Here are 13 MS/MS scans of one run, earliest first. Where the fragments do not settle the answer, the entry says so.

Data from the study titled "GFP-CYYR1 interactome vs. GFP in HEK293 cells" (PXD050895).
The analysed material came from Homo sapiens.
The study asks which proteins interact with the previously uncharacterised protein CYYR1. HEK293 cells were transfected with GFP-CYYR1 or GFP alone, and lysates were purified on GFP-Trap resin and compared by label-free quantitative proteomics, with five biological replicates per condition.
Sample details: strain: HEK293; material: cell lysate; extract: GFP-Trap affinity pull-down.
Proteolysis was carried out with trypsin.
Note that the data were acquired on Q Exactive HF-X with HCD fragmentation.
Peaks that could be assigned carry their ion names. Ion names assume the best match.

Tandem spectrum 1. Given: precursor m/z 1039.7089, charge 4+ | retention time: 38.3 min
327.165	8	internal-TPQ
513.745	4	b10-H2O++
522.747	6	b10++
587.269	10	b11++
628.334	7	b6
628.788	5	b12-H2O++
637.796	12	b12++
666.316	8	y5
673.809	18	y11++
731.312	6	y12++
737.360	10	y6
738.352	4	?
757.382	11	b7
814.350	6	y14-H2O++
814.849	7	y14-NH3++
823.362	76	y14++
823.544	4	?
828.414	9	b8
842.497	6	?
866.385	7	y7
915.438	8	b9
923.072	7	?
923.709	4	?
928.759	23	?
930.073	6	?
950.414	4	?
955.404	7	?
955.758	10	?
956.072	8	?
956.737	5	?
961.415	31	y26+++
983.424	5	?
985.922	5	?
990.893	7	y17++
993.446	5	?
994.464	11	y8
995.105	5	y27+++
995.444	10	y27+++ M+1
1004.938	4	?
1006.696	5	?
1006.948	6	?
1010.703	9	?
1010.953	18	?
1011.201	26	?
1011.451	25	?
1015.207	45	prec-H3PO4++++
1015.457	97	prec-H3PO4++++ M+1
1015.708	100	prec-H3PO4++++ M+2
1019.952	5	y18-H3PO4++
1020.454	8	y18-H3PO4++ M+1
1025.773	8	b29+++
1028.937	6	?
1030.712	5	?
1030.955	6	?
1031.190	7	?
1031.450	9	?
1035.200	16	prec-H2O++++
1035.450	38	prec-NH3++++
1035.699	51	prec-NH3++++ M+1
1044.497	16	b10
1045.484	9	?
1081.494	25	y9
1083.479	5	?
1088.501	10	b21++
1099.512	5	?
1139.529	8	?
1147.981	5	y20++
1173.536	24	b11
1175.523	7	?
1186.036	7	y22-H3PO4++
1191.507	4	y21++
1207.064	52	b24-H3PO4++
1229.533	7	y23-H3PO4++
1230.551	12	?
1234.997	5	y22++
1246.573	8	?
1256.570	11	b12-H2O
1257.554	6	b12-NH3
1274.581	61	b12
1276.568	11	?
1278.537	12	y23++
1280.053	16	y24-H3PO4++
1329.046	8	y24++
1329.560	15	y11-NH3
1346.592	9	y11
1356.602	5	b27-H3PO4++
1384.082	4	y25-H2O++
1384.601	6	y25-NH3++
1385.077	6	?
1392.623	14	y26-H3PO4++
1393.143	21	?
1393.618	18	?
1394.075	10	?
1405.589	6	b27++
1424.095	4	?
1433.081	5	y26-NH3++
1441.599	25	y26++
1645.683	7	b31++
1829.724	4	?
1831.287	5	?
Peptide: TDRVGVEASEETPQTSSSSARPGT[+79.9663]PSDHQSQEASQFER
Confidence: 85%
Other possibilities: nothing close
Monoisotopic mass: 4154.8050 Da
Intensity explained: 74%
Source protein: GRB10-interacting GYF protein 2 (GIGYF2, Q6Y7W6)

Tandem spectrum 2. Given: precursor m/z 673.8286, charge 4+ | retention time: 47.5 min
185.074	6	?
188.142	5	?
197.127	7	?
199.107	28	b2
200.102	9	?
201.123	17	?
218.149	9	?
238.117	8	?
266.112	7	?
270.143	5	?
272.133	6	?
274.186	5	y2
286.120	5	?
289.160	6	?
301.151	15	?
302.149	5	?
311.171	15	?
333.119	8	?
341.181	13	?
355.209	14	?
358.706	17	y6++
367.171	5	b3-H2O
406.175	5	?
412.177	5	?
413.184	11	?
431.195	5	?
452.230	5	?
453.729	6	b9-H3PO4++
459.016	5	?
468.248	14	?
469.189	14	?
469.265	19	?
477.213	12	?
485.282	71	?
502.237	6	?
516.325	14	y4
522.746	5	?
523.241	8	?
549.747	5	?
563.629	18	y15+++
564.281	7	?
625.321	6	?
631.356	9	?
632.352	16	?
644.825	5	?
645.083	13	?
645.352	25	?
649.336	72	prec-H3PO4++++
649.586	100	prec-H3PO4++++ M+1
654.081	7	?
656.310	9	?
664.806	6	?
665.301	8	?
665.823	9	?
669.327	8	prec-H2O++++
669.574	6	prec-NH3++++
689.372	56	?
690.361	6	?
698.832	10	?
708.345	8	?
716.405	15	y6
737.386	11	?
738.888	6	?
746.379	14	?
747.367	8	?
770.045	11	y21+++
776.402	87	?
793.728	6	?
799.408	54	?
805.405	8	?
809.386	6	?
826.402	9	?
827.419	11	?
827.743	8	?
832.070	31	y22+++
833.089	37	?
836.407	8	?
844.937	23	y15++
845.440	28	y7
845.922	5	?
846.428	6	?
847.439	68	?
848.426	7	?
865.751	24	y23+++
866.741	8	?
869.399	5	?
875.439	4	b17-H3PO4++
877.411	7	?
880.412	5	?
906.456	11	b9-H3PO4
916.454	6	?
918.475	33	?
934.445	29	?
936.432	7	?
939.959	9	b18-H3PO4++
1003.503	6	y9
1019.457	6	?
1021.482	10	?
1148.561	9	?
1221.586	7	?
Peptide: PTWGARPAS[+79.9663]PDRFAVSAEAENKVR
Confidence: 55%
Other possibilities: PT[+79.9663]WGARPASPDRFAVSAEAENKVR 5%
Localization is not certain.

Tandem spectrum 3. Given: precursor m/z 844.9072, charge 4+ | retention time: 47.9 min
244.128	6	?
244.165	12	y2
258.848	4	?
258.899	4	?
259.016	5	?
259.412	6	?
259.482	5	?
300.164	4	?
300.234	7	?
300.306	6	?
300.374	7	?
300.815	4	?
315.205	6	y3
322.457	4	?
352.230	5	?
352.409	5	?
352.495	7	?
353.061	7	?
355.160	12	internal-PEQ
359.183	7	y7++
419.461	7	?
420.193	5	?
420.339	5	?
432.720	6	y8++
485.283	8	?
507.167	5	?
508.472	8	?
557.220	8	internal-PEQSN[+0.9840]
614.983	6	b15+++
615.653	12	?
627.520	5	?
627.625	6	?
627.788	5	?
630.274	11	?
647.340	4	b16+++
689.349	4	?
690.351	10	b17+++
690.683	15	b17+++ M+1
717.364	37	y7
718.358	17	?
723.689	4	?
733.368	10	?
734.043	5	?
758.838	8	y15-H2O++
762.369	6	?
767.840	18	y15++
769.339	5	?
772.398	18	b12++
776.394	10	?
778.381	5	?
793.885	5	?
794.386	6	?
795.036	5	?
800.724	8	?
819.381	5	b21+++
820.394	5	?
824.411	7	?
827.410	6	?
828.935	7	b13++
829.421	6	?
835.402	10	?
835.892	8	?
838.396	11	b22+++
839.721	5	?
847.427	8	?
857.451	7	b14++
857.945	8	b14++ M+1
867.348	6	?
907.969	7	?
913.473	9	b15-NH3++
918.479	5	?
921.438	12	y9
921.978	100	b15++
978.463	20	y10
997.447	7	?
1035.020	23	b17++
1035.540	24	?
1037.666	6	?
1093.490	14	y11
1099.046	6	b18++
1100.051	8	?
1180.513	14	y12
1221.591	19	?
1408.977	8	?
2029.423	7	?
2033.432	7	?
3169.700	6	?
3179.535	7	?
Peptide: REYKPKPREPFDLGEPEQSN[+0.9840]GGFPCTTAPK
Confidence: 90%
Other possibilities: nothing close
Monoisotopic mass: 3375.6194 Da
Intensity explained: 49%
Source protein: Endophilin-A2 (SH3GL1, Q99961)

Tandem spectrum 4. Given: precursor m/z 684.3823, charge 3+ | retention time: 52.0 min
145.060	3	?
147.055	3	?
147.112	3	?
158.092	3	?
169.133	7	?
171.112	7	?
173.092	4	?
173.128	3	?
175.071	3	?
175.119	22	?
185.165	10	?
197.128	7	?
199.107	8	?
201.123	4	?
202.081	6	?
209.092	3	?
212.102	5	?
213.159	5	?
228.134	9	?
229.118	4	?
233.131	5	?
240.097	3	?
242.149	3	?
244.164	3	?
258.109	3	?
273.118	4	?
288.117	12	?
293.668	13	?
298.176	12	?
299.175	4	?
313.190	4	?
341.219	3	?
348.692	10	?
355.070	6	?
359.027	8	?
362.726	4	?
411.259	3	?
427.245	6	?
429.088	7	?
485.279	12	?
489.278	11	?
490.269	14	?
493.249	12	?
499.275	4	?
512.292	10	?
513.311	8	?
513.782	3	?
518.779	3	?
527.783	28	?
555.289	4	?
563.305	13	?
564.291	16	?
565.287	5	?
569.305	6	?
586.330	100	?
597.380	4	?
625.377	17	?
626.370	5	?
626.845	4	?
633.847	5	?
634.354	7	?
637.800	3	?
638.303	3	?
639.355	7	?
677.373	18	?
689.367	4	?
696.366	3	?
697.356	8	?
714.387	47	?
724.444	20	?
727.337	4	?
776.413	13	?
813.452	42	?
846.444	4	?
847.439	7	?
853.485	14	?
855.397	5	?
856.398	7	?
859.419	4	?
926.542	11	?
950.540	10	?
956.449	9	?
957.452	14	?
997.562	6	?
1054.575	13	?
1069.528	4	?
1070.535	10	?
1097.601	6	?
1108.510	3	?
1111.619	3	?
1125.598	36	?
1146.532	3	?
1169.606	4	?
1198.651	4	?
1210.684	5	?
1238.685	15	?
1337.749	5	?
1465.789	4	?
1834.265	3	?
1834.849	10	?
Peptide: unknown

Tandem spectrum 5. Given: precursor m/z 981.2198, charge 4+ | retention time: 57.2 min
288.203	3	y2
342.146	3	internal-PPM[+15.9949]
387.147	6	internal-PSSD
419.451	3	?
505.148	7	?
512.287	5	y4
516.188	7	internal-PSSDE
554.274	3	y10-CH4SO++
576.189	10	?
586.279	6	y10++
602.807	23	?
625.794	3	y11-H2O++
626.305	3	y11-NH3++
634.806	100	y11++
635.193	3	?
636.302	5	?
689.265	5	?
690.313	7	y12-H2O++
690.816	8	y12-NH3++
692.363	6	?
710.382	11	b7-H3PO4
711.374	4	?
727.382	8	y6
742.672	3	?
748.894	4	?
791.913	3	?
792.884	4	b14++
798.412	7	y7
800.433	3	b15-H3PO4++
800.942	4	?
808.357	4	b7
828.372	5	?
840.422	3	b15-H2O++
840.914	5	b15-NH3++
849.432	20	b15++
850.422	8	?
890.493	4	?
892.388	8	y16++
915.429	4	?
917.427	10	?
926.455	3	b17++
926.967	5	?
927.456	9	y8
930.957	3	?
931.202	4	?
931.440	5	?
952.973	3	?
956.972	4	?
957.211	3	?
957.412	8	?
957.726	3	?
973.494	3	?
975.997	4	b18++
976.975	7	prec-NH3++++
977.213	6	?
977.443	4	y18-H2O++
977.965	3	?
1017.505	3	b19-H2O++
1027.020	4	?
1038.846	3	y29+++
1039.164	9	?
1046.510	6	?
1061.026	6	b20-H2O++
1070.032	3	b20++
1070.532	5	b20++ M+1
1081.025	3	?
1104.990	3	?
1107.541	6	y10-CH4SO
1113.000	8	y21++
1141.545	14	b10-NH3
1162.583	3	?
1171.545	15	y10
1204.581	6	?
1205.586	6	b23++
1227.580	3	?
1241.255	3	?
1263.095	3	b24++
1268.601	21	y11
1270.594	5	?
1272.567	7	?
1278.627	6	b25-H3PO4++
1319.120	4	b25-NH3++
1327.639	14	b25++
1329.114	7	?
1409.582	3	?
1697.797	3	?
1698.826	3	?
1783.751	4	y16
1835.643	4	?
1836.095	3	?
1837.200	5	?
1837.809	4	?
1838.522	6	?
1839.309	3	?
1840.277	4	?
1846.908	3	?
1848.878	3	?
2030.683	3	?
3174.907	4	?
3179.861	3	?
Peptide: NS[+79.9663]PVTKTPPRDLPTIPGVTSPSSDEPPM[+15.9949]EASQSHLR
Confidence: 65%
Other possibilities: NSPVTKT[+79.9663]PPRDLPTIPGVTSPSSDEPPM[+15.9949]EASQSHLR 15%; NSPVT[+79.9663]KTPPRDLPTIPGVTSPSSDEPPM[+15.9949]EASQSHLR 5%
Localization is not certain.
Source protein: Eukaryotic translation initiation factor 4E-binding protein 1 (EIF4EBP1, Q13541)

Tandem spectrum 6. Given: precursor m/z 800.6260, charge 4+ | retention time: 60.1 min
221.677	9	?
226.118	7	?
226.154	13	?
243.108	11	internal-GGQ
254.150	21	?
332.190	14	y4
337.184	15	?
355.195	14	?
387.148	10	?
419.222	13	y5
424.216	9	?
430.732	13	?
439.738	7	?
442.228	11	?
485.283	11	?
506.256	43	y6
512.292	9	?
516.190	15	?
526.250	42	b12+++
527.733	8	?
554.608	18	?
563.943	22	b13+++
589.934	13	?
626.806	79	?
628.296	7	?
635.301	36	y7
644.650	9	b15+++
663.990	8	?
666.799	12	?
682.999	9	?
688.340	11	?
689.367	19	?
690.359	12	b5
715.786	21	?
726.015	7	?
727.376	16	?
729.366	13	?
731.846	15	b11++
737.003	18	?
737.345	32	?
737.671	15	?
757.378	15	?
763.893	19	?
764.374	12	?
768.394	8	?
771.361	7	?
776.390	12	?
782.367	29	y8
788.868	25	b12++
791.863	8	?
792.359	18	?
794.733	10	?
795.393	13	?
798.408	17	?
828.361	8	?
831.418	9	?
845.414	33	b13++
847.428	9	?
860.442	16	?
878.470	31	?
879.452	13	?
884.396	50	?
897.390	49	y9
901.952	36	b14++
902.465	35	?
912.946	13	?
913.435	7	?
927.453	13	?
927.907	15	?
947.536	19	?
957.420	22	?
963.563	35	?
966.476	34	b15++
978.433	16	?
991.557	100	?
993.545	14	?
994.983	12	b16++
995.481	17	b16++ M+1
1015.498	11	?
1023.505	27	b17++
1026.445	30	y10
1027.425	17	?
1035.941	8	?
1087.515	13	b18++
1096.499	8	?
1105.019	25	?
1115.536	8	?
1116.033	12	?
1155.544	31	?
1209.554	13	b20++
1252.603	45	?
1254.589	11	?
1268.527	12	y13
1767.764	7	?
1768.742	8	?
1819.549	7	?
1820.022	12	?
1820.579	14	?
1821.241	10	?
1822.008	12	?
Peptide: M[+31.9898]RLEKEIETYHNLLEGGQEDFESSGAGK
Confidence: 85%
Other possibilities: nothing close
Monoisotopic mass: 3198.4775 Da
Intensity explained: 30%
Source protein: Keratin, type I cytoskeletal 9 (KRT9, P35527)

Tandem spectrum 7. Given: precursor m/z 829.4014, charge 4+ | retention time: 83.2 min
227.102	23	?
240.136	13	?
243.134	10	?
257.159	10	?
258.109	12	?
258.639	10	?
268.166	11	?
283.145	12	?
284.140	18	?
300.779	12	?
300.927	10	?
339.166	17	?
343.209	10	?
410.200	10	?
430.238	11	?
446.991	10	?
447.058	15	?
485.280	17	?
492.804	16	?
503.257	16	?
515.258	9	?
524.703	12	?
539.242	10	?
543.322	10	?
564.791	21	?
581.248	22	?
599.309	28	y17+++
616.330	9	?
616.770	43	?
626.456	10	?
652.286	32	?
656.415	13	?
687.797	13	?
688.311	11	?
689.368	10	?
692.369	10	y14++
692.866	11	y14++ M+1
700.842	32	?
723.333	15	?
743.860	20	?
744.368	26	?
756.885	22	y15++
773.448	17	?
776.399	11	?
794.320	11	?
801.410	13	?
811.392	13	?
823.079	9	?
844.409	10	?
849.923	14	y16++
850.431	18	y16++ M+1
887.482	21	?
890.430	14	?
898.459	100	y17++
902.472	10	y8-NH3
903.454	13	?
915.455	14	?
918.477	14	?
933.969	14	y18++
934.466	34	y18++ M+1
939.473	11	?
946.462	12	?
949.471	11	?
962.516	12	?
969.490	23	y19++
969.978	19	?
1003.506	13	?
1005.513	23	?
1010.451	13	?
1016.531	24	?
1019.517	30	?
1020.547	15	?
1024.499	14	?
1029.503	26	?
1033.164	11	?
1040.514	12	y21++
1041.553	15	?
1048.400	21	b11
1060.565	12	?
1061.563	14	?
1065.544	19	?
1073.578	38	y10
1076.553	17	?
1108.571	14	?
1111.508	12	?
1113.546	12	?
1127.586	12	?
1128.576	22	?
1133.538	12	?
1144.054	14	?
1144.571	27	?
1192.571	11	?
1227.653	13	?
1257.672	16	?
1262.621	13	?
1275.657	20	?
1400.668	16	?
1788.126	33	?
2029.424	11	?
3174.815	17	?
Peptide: AASGEDSTEEALAAAAAPWEGGPVPGVDRSPFAK with an M+3 precursor
Confidence: 90%
Other possibilities: nothing close
Monoisotopic mass: 3310.5742 Da
Intensity explained: 21%
Source protein: WASH complex subunit 2A (WASHC2A, Q641Q2)

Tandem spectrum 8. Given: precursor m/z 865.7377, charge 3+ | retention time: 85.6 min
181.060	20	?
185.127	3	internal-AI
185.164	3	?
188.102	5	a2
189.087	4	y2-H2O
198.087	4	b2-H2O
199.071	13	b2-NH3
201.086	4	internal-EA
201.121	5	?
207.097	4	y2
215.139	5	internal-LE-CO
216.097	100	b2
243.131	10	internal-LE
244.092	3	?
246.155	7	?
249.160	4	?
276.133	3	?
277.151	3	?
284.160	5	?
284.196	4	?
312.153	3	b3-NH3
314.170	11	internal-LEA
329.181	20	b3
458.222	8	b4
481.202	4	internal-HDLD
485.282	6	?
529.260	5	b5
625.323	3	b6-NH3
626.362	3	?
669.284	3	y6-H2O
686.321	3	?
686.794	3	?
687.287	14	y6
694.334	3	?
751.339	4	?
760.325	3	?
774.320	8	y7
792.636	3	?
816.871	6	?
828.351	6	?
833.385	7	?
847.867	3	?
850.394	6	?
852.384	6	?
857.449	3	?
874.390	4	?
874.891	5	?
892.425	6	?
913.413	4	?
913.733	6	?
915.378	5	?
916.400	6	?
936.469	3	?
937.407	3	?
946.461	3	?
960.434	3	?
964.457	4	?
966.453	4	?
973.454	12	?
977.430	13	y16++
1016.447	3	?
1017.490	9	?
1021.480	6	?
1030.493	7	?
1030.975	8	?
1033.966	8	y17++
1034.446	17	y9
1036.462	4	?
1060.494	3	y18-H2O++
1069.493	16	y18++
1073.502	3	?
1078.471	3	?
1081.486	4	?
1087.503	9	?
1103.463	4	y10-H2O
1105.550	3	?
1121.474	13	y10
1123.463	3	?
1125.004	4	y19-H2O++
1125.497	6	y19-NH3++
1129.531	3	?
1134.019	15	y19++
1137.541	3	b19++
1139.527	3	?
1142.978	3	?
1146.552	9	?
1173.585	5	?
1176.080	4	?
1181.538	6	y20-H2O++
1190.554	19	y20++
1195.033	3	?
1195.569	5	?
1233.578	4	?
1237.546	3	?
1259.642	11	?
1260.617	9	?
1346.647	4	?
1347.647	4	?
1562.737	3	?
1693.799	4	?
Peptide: SQLEAIFLRDWDSPYSHDLDTS
Confidence: 99%
Other possibilities: nothing close
Monoisotopic mass: 2594.1925 Da
Intensity explained: 52%
Source protein: 5'-3' exonuclease PLD3 (PLD3, Q8IV08)

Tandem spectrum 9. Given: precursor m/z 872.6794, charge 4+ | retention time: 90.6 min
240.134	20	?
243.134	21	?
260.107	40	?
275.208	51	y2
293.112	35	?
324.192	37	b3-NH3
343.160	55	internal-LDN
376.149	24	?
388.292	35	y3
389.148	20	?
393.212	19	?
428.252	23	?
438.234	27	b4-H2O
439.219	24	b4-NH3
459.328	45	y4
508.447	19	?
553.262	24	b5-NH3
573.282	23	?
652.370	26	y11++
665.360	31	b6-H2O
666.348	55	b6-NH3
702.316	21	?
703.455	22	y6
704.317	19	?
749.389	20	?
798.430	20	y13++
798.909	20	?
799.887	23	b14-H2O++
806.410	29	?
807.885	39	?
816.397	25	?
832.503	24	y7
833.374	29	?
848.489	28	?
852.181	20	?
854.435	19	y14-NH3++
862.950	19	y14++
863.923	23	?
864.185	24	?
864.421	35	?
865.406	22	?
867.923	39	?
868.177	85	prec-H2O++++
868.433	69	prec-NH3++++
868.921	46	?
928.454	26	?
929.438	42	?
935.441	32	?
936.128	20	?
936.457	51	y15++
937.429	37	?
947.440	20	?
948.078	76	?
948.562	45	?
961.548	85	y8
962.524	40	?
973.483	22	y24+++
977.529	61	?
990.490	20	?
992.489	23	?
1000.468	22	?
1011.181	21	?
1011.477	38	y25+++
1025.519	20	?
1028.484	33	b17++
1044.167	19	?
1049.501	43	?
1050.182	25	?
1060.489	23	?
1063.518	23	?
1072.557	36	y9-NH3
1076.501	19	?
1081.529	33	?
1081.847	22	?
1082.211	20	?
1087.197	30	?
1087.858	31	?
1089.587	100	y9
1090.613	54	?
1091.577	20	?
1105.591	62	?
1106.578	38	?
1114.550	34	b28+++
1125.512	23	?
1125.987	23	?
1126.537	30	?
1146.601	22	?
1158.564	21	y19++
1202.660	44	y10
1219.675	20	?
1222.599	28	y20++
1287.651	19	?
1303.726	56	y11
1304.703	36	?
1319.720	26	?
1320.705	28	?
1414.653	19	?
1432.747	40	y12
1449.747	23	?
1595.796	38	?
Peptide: QVLDNLTMEKSDLEM[+15.9949]Q[+0.9840]YETLQEELMALKK
Confidence: 80%
Other possibilities: QVLDNLTMEKSDLEM[+15.9949]QYETLQEELMALKK with an M+1 precursor 10%; QVLDNLTM[+15.9949]EKSDLEMQ[+0.9840]YETLQEELMALKK 5%
Source protein: Keratin, type I cytoskeletal 9 (KRT9, P35527)

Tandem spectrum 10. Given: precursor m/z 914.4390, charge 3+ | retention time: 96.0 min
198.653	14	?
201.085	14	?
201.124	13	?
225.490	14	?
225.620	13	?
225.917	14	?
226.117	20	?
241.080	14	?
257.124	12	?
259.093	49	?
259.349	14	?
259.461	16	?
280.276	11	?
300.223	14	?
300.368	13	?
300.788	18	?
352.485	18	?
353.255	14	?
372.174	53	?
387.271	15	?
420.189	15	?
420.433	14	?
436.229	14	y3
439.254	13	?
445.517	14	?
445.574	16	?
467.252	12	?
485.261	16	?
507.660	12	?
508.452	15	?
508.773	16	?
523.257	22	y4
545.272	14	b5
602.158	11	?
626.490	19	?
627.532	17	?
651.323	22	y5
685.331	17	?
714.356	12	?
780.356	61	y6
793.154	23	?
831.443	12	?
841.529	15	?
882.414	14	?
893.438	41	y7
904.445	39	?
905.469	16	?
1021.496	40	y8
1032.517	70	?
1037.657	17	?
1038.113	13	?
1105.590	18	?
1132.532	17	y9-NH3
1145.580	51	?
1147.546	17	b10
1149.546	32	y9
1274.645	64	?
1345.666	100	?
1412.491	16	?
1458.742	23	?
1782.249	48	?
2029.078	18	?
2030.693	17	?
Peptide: APQTFKMDDLLAEMQQIEQSNFR with an M+1 precursor
Confidence: 90%
Other possibilities: nothing close
Monoisotopic mass: 2739.2996 Da
Intensity explained: 19%
Source protein: Peroxisomal targeting signal 1 receptor (PEX5, P50542)

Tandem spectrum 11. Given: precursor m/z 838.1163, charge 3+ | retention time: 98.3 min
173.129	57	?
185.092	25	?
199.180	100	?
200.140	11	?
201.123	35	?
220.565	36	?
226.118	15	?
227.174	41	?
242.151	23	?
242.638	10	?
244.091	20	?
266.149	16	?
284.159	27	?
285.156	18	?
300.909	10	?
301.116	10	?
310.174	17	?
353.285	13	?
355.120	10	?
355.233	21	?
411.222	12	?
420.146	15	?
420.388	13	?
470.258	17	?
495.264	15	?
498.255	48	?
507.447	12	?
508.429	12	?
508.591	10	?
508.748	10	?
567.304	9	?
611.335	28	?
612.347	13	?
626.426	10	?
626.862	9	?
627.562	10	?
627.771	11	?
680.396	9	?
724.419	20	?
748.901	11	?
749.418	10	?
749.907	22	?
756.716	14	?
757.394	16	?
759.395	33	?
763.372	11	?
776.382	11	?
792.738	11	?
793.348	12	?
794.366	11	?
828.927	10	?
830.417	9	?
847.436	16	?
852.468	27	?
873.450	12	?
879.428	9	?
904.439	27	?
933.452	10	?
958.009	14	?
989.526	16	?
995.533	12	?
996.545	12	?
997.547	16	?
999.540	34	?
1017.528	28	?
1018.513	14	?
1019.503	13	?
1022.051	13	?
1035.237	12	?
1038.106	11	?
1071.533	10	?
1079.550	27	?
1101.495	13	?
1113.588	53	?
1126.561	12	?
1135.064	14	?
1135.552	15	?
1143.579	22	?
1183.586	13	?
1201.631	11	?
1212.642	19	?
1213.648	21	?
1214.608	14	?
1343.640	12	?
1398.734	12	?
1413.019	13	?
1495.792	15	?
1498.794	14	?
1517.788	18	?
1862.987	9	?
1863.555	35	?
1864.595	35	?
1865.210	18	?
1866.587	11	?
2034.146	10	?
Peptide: no peptide assigned

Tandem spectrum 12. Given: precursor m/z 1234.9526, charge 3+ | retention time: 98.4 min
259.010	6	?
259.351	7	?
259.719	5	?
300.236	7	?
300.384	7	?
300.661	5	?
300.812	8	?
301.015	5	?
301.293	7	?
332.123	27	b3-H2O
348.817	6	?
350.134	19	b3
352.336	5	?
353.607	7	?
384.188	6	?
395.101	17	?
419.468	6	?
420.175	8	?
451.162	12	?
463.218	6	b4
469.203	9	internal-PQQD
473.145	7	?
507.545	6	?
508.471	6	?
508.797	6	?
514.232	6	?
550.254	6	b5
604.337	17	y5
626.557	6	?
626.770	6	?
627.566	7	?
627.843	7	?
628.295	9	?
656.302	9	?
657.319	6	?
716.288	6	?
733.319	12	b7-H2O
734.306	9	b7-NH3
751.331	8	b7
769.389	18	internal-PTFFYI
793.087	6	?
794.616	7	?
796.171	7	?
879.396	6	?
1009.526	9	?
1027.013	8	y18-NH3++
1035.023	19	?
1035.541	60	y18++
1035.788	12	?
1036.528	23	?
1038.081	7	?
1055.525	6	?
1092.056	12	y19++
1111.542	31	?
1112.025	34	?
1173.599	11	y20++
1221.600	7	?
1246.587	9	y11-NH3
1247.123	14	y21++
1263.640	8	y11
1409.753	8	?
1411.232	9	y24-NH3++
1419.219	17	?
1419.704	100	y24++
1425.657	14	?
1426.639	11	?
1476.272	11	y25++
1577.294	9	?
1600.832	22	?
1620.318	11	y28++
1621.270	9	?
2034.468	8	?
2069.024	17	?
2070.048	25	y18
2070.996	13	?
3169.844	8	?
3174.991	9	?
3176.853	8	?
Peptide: DSFISNSLPTFFYIPQQDPLKTN[+0.9840]SQLDTSIQR with an M+1 precursor
Confidence: 50%
Other possibilities: DSFISNSLPTFFYIPQQDPLKTNSQ[+0.9840]LDTSIQR with an M+1 precursor 25%; DSFISNSLPTFFYIPQQ[+0.9840]DPLKTNSQLDTSIQR with an M+1 precursor 5%; DSFISNSLPTFFYIPQ[+0.9840]QDPLKTNSQLDTSIQR with an M+1 precursor 5%
Source protein: Unconventional myosin-IXa (MYO9A, B2RTY4)

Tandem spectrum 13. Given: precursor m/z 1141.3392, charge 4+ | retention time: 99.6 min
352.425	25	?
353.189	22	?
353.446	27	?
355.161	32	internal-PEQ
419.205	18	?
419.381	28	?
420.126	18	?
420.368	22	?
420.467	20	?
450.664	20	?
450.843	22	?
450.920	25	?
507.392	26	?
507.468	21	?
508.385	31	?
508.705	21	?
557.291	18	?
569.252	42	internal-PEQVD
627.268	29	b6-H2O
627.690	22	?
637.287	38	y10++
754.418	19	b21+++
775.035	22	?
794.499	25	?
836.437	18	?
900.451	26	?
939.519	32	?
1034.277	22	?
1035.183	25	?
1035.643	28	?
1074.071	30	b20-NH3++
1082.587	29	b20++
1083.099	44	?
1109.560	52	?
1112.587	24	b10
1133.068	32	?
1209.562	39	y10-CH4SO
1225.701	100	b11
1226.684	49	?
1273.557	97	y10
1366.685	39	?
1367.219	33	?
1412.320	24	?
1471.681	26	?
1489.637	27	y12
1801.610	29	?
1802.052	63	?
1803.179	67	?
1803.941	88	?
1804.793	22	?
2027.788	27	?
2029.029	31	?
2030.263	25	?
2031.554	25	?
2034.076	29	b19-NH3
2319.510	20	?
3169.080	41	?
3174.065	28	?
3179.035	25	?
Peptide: SNNLTDRIVVIPGKVEEVSLPEQVDIIISEPMGYM[+15.9949]LFNER with an M+2 precursor
Confidence: 35%
Other possibilities: SNNLTDRIVVIPGKVEEVSLPEQVDIIISEPM[+15.9949]GYMLFNER with an M+2 precursor 20%
Localization is not certain.